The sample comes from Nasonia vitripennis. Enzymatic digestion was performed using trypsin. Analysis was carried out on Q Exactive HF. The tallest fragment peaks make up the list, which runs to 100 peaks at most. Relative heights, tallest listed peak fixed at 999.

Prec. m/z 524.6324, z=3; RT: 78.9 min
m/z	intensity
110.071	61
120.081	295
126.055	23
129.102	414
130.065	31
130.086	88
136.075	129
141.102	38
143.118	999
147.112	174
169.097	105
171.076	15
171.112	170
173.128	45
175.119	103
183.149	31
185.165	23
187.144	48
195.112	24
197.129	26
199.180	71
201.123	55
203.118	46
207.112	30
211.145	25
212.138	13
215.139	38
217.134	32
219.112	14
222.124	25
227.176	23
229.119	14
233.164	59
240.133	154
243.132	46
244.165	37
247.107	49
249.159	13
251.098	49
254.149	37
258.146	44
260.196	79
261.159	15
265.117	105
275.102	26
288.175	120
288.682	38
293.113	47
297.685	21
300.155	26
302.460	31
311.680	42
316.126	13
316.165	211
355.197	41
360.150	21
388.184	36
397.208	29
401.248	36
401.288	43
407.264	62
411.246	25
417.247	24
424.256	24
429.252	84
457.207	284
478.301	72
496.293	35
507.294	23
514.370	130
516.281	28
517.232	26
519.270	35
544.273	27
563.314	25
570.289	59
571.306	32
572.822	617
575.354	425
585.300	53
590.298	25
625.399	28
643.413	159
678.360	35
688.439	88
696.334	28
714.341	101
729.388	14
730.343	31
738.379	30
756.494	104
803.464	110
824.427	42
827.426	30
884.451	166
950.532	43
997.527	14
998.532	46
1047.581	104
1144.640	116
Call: GIEKPPFDLPAFIK
Probability correct: 99%
Alternatives: nothing close
Modified residues: none; Theoretical neutral mass: 1570.8759 Da; Share of listed intensity explained: 68%; Bond coverage: 12 of 13; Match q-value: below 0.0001
Fragment ions: 120.081 [Imm-F] | 129.102 [y1-H2O+] | 130.086 [y1-NH3+] | 141.102 [int. PA-CO] | 143.118 [a2+] | 147.112 [y1+] | 169.097 [int. PA] | 171.112 [b2+] | 183.149 [int. LP-CO] | 195.112 [int. PP] | 201.123 [int. DL-CO] | 211.145 [int. LP] | 215.139 [int. IE-CO] | 219.112 [int. AF] | 229.119 [int. DL] | 233.164 [int. FI-CO] | 240.133 [int. EK-H2O] | 243.132 [int. IE] | 254.149 [b5-H2O++] | 258.146 [int. EK] | 260.196 [y2+] | 261.159 [int. FI] | 300.155 [b3+] | 311.680 [b6++] | 316.165 [int. PAF] | 355.197 [int. EKP] | 397.208 [int. DLPA] | 407.264 [y3+] | 429.252 [int. LPAF] | 457.207 [int. PPFD] | 478.301 [y4+] | 507.294 [b5-H2O+] | 570.289 [int. PPFDL] | 572.822 [y10++] | 575.354 [y5+] | 688.439 [y6+] | 803.464 [y7+] | 884.451 [b8+] | 950.532 [y8+] | 997.527 [b9+] | 1047.581 [y9+] | 1144.640 [y10+]